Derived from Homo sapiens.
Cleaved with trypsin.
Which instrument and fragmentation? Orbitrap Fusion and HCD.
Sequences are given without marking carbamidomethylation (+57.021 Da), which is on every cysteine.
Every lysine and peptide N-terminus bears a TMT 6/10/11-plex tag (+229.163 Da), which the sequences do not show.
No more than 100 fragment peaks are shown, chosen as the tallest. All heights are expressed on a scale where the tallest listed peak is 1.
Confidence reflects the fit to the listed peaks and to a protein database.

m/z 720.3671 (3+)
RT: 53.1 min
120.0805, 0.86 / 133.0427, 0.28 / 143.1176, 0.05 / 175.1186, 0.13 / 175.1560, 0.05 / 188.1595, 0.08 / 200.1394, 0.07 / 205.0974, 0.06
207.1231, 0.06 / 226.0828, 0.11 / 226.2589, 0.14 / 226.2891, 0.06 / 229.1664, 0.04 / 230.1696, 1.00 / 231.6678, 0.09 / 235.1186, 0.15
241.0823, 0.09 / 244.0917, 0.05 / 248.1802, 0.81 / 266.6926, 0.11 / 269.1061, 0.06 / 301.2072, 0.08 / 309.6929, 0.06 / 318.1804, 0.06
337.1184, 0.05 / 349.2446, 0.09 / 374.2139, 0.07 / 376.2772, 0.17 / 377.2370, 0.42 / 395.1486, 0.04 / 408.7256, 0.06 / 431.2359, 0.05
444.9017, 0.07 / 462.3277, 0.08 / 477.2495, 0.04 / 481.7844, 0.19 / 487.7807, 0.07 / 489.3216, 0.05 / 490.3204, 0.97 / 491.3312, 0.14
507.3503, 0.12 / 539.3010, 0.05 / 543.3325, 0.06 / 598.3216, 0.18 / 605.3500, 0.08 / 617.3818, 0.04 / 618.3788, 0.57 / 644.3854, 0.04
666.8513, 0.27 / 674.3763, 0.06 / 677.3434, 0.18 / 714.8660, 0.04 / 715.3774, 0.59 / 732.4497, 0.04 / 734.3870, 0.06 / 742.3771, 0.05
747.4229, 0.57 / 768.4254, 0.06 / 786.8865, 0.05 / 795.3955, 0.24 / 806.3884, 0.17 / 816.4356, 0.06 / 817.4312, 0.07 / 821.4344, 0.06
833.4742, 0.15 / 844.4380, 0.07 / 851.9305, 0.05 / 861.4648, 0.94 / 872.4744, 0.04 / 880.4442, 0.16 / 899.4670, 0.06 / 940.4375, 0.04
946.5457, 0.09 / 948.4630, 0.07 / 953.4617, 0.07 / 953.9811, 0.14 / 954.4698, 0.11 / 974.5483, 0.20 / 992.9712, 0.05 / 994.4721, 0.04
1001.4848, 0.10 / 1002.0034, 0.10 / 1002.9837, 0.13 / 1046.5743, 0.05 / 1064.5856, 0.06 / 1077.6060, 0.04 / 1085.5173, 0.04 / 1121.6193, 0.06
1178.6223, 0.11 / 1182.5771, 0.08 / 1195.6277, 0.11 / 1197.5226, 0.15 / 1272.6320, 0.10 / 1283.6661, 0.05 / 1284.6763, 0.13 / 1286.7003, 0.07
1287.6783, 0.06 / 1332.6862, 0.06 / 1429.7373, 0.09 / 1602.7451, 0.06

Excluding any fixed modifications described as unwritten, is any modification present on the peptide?
Negative.

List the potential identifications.
1) FNADEFEDMVAEKR (confidence 99%)

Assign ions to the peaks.
175.1186 [y1] | 266.6926 [y2++] | 732.4497 [y4] | 481.7844 [y6++] | 1077.6060 [y7] | 539.3010 [y7++] | 377.2370 [b1] | 677.3434 [b4] | 806.3884 [b5] | 953.4617 [b6] | 1197.5226 [b8] | 992.9712 [b13++] | 644.3854 [y3-NH3] | 349.2446 [a1] | 120.0805 [Imm-F] | 230.1696 [whole tag]